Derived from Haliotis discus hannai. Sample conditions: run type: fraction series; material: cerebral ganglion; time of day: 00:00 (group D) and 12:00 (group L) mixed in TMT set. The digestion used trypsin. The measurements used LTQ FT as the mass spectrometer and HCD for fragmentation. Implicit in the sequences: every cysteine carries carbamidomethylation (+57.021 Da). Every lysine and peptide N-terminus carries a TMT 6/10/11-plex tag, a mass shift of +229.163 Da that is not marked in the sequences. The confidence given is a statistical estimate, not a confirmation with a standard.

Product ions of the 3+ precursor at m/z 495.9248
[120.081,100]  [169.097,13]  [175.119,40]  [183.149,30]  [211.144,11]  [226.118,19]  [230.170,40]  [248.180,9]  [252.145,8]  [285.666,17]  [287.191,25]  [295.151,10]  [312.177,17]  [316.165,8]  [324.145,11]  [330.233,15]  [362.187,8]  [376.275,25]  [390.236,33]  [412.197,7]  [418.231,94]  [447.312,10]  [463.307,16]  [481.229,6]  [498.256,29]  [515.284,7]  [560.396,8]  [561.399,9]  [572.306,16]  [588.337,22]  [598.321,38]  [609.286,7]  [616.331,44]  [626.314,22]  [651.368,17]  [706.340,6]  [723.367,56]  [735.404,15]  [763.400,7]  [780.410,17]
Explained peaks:
120.081  Imm-F
175.119  y1
226.118  internal PQ
230.170  intact tag
287.191  b1
295.151  y2-NH3
312.177  y2
324.145  internal WH
362.187  y5²⁺
390.236  a2
412.197  internal PQW
418.231  b2
481.229  y3-NH3
498.256  y3
515.284  b3
588.337  a4
598.321  b4-H2O
609.286  y4-NH3
616.331  b4
626.314  y4
706.340  y5-NH3
723.367  y5
735.404  a5
763.400  b5
Assignment: GMPTFPQWHR (99%)
Mods: only the fixed ones | Error: -1.6 ppm | Explained intensity: 74% | Neutral mass: 1484.753 Da | Stretches of unproven order: none